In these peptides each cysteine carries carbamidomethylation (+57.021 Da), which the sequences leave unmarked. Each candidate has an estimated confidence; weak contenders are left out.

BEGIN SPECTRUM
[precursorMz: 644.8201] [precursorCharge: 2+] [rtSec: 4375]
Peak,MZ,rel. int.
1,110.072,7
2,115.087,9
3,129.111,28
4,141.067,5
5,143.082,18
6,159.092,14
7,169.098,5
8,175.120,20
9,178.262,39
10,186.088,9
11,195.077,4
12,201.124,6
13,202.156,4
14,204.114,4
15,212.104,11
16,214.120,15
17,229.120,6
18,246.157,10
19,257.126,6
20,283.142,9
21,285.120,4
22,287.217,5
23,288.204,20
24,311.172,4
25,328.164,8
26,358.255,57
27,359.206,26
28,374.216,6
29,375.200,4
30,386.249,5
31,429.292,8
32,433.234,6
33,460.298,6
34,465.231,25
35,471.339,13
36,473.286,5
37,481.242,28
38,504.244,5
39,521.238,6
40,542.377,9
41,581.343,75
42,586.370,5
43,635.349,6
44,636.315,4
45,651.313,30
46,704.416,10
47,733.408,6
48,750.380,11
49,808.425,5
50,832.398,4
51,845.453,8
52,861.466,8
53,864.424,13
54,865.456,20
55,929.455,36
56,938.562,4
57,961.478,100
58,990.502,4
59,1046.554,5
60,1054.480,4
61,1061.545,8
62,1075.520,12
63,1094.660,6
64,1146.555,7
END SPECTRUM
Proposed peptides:
* AAANPNVFEEAR | confident, 99%
Formula: C55H85N17O19 | Calculated monoisotopic mass: 1287.6208 Da | Explained intensity: 36% | Cleavages seen: 10 of 11 | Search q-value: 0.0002 | Source protein: Probable oxidoreductase protein (RHE_PE00386, Q2K125) | Observed mass: 1287.626 Da | Residues the ladder does not order: none
What each peak is: {"175.120": "y1", "246.157": "y2", "375.200": "y3", "504.244": "y4", "651.313": "y5", "750.380": "y6", "864.424": "y7", "961.478": "y8", "481.242": "y8++", "1075.520": "y9", "1146.555": "y10", "143.082": "b2", "214.120": "b3", "328.164": "b4", "115.087": "a2", "257.126": "int. AAN", "283.142": "int. ANP", "311.172": "int. PNV"}

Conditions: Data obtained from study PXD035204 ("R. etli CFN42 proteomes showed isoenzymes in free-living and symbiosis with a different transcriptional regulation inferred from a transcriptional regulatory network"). Taxonomy: Rhizobium etli CFN 42. Digestion of the proteins employed trypsin. Spectra from LTQ, fragmentation method HCD.